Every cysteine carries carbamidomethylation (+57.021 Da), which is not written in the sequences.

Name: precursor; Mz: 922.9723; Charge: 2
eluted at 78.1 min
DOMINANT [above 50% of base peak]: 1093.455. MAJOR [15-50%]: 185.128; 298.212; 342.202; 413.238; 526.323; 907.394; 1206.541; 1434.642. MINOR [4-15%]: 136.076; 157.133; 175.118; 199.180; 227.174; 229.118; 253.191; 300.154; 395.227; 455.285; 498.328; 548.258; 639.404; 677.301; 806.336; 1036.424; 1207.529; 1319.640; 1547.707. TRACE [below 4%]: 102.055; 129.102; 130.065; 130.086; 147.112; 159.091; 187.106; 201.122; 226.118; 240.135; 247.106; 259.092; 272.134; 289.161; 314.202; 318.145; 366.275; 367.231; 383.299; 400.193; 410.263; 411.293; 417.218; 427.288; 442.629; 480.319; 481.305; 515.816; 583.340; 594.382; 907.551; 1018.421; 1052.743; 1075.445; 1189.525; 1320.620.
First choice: LAIIDLIGETEEMQNR [very strong, 99%]
Mods: none
Molecular formula: C78H133N21O28S
Calculated monoisotopic mass: 1843.9350 Da
Bonds covered: 14 of 15
From protein: Lipoprotein (HMPREF9195_00177, A0AA87TG25)
Location: 57-72
Observed mass: 1843.930 Da
Order not shown by the fragments: L1-A2
Peak labels:
ion	m/z
y9	1093.455
y10	1206.541
y12	1434.642
internal-IID	342.202
internal-AIID	413.238
b5	526.323
b2	185.128
b3	298.212
y7	907.394
y11	1319.640
y4	548.258
internal-II-CO	199.180
a2	157.133
y5	677.301
y1	175.118
y8	1036.424
internal-ID	229.118
a5	498.328
y13	1547.707
internal-IGE	300.154
b6	639.404
internal-IIDL	455.285
internal-II	227.174
y6	806.336
y2	289.161
y9-H2O	1075.445
y3	417.218
y8-H2O	1018.421
b4	411.293
y10-NH3	1189.525
immonium E	102.055
a4	383.299
internal-EE	259.092
y2-NH3	272.134
y3-NH3	400.193
internal-ID-CO	201.122

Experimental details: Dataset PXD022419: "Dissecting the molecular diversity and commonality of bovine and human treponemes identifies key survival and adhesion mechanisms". Recorded for this sample: material: cell pellet. The digest was prepared with trypsin. The mass spectrometer was Q Exactive.